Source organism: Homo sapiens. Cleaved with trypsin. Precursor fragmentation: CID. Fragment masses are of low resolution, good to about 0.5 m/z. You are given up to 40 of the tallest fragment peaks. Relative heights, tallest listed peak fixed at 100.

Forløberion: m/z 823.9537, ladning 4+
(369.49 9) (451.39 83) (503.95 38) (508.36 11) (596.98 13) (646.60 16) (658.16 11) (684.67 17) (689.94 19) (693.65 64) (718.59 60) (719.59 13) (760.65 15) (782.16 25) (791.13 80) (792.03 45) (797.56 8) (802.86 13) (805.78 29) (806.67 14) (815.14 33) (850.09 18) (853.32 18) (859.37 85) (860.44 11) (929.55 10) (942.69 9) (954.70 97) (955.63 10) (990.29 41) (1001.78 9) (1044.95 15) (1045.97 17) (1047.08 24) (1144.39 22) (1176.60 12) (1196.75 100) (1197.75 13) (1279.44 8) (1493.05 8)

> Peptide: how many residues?
23 residues.

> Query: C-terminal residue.
Lysine (K).

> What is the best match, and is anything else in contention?
[+304.2071]-K[+304.2071]PGDGEVSPSTEDAPFQHSPLGK[+304.2071]
Match confidence: 0.99

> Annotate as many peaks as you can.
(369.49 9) [b1++] (451.39 83) [y1] (503.95 38) [b4++] (508.36 11) [y2] (596.98 13) [b6++] (646.60 16) [b7++] (658.16 11) [y9++] (684.67 17) [unassigned] (689.94 19) [b8++] (693.65 64) [y10++] (718.59 60) [y4] (719.59 13) [y4 M+1] (760.65 15) [unassigned] (782.16 25) [b10++] (791.13 80) [unassigned] (792.03 45) [unassigned] (797.56 8) [unassigned] (802.86 13) [unassigned] (805.78 29) [y5] (806.67 14) [unassigned] (815.14 33) [unassigned] (850.09 18) [unassigned] (853.32 18) [unassigned] (859.37 85) [b19+++] (860.44 11) [unassigned] (929.55 10) [b21+++] (942.69 9) [y6] (954.70 97) [b13++] (955.63 10) [unassigned] (990.29 41) [b14++] (1001.78 9) [y16++] (1044.95 15) [unassigned] (1045.97 17) [unassigned] (1047.08 24) [unassigned] (1144.39 22) [y19++] (1176.60 12) [b17++] (1196.75 100) [unassigned] (1197.75 13) [unassigned] (1279.44 8) [unassigned] (1493.05 8) [unassigned]

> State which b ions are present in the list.
b1, b4, b6, b7, b8, b10, b13, b14, b17, b19 and b21.

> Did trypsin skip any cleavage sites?
No, none.

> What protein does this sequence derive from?
Germinal-center associated nuclear protein (MCM3AP, O60318), residues 520 to 542.

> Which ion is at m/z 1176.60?
Assignment for m/z 1176.60: b17++, i.e. the first 17 residues (KPGDGEVSPSTEDAPFQ), charge 2+.